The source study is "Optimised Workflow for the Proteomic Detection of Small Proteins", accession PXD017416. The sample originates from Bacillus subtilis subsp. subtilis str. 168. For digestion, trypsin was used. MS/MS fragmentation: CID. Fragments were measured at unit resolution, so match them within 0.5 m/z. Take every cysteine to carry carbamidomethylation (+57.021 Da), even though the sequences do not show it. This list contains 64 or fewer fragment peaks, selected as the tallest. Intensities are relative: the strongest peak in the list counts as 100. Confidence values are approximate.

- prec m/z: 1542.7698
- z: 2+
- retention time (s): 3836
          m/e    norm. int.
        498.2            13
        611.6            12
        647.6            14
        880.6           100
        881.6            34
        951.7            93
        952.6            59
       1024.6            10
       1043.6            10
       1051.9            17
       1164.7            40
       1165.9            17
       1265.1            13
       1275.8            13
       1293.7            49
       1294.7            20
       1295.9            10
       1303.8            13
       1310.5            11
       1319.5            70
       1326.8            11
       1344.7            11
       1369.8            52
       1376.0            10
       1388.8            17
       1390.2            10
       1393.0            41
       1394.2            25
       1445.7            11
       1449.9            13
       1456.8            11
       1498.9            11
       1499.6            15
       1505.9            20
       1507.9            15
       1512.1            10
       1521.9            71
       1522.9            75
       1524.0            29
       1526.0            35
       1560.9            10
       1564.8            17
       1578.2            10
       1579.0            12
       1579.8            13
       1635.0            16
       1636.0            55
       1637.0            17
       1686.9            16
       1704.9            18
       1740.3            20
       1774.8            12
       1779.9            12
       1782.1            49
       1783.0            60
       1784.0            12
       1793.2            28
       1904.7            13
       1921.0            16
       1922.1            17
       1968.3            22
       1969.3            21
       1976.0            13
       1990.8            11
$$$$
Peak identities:
- y5, 611.6
- y8, 880.6
- y9, 951.7
- y11, 1164.7
- y12, 1293.7
- y13, 1393.0
- y14, 1521.9
- y15, 1635.0
- y16, 1782.1
- b12, 1303.8
- b17, 1921.0
- b10-NH3, 1043.6
- y12-H2O or a12, 1275.8
- y8 13C, 881.6
- y9 13C, 952.6
- y11 13C, 1165.9
- y12 13C, 1294.7
- y13 13C, 1394.2
- y14 13C, 1522.9
- y16 13C, 1783.0
- b17 13C, 1922.1
Best match: YAITPNVDADGWFIEVENVAPTALYTSK (highly likely, 90%)
Modifications: none | Backbone bonds with an ion: 9 of 27 | Species: Bacillus subtilis | Stretches of unproven order: Y1-W12, N18-V19, P21-A23, L24-K28